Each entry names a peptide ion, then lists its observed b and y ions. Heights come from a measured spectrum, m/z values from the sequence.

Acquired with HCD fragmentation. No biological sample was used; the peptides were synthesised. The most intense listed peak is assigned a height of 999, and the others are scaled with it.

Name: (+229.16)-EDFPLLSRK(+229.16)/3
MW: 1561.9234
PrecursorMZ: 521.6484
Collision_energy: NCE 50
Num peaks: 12
359.213 140 b1
376.276 190 y1
471.819 30 y6²⁺
474.240 999 b2
545.353 30 y7²⁺
619.409 10 y3
621.308 480 b3
718.361 90 b4
831.445 70 b5
845.577 10 y5
942.630 30 y6
1031.561 10 b7

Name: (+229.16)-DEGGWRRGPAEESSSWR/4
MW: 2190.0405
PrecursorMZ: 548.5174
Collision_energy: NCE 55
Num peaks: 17
175.119 999 y1
345.197 929 b1
361.198 180 y2
362.860 20 b7³⁺
414.218 20 b9³⁺
448.230 160 y3
465.735 90 b6²⁺
474.240 390 b2
480.911 20 b11³⁺
531.261 210 b3
535.262 380 y4
588.283 300 b4
622.294 170 y5
751.337 60 y6
774.362 80 b5
930.463 30 b6
1105.491 10 y10

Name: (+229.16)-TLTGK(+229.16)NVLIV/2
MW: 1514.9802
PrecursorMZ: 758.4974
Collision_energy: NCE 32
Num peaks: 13
231.170 20 y2
331.218 70 b1
444.302 60 b2
480.318 30 b5²⁺
536.850 10 y8²⁺
537.340 130 b6²⁺
545.350 40 b3
586.874 470 b7²⁺
643.416 999 b8²⁺
699.958 779 b9²⁺
971.645 20 y7
1072.693 30 y8
1185.777 30 y9

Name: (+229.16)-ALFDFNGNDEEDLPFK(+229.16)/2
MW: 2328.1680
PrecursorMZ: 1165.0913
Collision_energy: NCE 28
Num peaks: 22
301.207 170 b1
376.276 280 y1
414.291 240 b2
523.344 30 y2
561.360 180 b3
620.397 999 y3
676.387 659 b4
733.481 769 y4
823.455 90 b5
848.508 70 y5
937.498 80 b6
977.551 40 y6
994.520 30 b7
1106.593 150 y7
1108.562 40 b8
1221.620 30 y8
1223.589 160 b9
1352.632 30 b10
1392.684 40 y10
1596.702 160 b12
1653.796 70 y12
1709.786 70 b13

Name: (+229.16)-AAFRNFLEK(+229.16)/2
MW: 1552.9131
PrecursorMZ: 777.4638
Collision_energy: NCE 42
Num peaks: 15
301.207 460 b1
372.244 430 b2
376.276 999 y1
505.318 190 y2
518.311 40 y6²⁺
519.313 200 b3
589.830 30 b8²⁺
618.402 140 y3
675.414 140 b4
765.471 100 y4
789.457 80 b5
879.514 100 y5
936.525 40 b6
1049.609 40 b7
1178.652 140 b8

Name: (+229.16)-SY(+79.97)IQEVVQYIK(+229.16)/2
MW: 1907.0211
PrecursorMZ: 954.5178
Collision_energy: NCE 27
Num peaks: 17
317.202 110 b1
376.276 999 y1
489.360 320 y2
560.232 110 b2
652.423 320 y3
673.316 180 b3
780.482 340 y4
801.375 140 b4
879.550 320 y5
930.417 250 b5
978.619 180 y6
1029.486 310 b6
1128.554 220 b7
1235.720 90 y8
1256.613 130 b8
1419.676 110 b9
1532.760 150 b10

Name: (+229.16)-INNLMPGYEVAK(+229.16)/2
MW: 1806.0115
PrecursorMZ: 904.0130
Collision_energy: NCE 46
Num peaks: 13
343.254 410 b1
376.276 370 y1
447.313 290 y2
457.297 500 b2
546.381 140 y3
571.340 999 b3
675.424 70 y4
684.424 360 b4
815.465 110 b5
838.487 40 y5
969.539 10 b7
992.561 90 y7
1123.602 10 y8

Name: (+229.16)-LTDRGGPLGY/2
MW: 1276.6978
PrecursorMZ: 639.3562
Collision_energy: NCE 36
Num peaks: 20
182.081 375 y1
239.103 475 y2
343.254 475 b1
352.187 50 y3
386.729 125 b5²⁺
415.240 300 b6²⁺
444.302 150 b2
449.239 275 y4
463.766 400 b7²⁺
520.309 599 b8²⁺
548.819 674 b9²⁺
559.329 999 b3
563.282 50 y6
715.430 50 b4
719.383 999 y7
829.473 75 b6
834.410 150 y8
935.458 599 y9
1039.610 50 b8
1096.631 50 b9

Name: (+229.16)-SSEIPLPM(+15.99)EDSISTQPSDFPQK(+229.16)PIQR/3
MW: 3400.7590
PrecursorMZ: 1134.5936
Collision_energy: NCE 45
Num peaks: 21
175.119 80 y1
303.178 30 y2
317.202 90 b1
404.234 130 b2
416.262 10 y3
513.314 160 y4
533.277 999 b3
548.345 50 y7²⁺
621.880 80 y8²⁺
646.361 629 b4
743.414 200 b5
771.435 30 y11²⁺
856.498 300 b6
870.572 20 y5
998.631 10 y6
1029.563 40 y16²⁺
1095.684 120 y7
1242.752 190 y8
1357.779 20 y9
1444.811 10 y10
1541.864 60 y11

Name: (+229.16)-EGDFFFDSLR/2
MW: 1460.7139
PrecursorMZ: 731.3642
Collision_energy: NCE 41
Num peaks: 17
175.119 789 y1
288.203 90 y2
359.213 210 b1
375.235 999 y3
416.234 70 b2
490.262 60 y4
531.261 899 b3
637.330 40 y5
678.330 519 b4
784.399 50 y6
825.398 360 b5
931.467 280 y7
972.466 50 b6
1046.494 10 y8
1087.493 200 b7
1103.516 90 y9
1174.525 40 b8

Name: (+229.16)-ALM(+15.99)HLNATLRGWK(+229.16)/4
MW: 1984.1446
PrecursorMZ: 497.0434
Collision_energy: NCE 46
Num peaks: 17
301.207 559 b1
349.696 30 b4²⁺
376.276 270 y1
388.242 20 y4²⁺
406.239 10 b5²⁺
414.291 999 b2
444.784 30 y5²⁺
463.260 30 b6²⁺
495.308 40 y6²⁺
530.827 80 y7²⁺
561.327 300 b3
562.355 120 y2
587.848 300 y8²⁺
619.377 320 y3
644.390 160 y9²⁺
698.386 50 b4
712.920 20 y10²⁺